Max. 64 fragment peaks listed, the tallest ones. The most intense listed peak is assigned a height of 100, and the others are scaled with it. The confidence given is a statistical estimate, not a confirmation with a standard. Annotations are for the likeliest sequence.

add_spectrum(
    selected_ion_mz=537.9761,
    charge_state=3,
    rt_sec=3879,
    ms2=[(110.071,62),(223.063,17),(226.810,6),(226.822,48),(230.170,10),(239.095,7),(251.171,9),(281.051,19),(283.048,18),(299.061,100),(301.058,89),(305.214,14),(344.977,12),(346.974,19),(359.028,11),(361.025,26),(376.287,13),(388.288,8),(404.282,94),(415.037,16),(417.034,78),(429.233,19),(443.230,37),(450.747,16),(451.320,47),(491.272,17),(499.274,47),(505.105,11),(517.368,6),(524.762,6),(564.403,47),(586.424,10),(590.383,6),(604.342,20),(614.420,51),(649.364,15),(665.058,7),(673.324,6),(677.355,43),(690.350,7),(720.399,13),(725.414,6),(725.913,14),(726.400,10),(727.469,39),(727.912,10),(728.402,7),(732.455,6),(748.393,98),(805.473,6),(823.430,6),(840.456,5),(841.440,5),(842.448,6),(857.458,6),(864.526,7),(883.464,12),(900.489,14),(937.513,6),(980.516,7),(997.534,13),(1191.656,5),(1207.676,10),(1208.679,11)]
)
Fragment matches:
451.320 y1 +K[TMTpro]
564.403 y2 +L
727.469 y3 +Y
864.526 y4 +H
677.355 b3 +[TMTpro]-EGW
748.393 b4 +A
443.230 b5++ +H
524.762 b6++ +Y
649.364 a3
720.399 a4
110.071 imm. H
305.214 whole tag
Leading candidate: [TMTpro]-EGWAHYLK[TMTpro] (prob. 0.99)
Mods: a TMTpro tag on the N-terminus and a TMTpro tag on K8 | Chemical formula: C64[13C]14H116N14[15N]4O18 | Matched intensity: 30% | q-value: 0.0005 | Protein match: Thiamine pyrimidine synthase (nrtA, Q6MLI9) | Order not fixed by the main ion series: E1-W3
Likely also present: [TMTpro]-VPLPPLTEERR, 3+, precursor 537.66. Ions: b3 614.420, y5 690.350, y7 900.489, y10 1207.676

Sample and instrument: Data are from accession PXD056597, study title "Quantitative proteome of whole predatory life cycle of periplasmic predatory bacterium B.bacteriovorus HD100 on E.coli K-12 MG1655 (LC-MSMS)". organism=Bdellovibrio bacteriovorus HD100. Recorded for this sample: strain: HD100 and K-12 MG1655; material: cell pellet; genotype: wild type; medium: Ca/HEPES buffer. The digesting enzyme was trypsin. The mass spectrometer used for acquisition was Orbitrap Fusion Lumos.